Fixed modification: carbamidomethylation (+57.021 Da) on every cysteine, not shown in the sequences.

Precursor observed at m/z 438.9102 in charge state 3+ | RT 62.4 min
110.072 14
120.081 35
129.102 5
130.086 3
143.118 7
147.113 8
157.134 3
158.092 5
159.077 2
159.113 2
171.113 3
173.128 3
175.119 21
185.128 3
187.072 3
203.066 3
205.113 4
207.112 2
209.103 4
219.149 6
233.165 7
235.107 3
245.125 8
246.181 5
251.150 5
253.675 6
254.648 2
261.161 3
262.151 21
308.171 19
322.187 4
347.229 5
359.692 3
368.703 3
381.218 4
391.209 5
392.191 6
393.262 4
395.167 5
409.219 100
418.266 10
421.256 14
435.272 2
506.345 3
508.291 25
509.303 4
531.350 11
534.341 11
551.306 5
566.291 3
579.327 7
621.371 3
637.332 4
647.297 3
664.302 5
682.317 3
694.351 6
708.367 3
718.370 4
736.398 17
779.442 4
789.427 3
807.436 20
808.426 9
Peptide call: VAHLLSDAVFSR
ID confidence: firm, 99%
Other possibilities: none found
PTMs: none; Formula: C59H95N17O17; Theoretical neutral mass: 1313.7092 Da; Precursor mass error: -0.3 ppm; Matched intensity: 75%; Bond coverage: 10 of 11; Neutral mass: 1313.709 Da; Residues whose order the peaks leave open: V1-A2
Marked peaks:
y1 175.119
y2 262.151
y3 409.219
y3++ 205.113
y4 508.291
y4++ 254.648
y5 579.327
y6 694.351
b2 171.113
b3 308.171
b4 421.256
b5 534.341
b6 621.371
b7 736.398
b7++ 368.703
b8 807.436
y1-NH3 158.092
y2-NH3 245.125
y3-H2O 391.209
y3-NH3 392.191
b8-H2O 789.427
a2 143.118
a4 393.262
a5 506.345
a8 779.442
DA-CO internal 159.077
DA internal 187.072
SD internal 203.066
FS-CO internal 207.112
AH internal 209.103
FS internal 235.107
HL internal 251.150
AHL internal 322.187
AHLL internal 435.272
imm H 110.072
imm F 120.081

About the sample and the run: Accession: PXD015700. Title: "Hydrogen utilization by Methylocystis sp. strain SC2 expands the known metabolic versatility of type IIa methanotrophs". The sample was prepared from Methylocystis hydrogenophila. The study tests whether the type IIa methanotroph Methylocystis sp. strain SC2 can use hydrogen together with methane to raise biomass and protein yield. Cultures were grown at different CH4/O2 ratios with or without added H2, and their proteomes were compared by label-free proteomics. Conditions of this sample: strain: SC2; material: cells. The peptides come from proteins digested with trypsin. Instrument used: Q Exactive.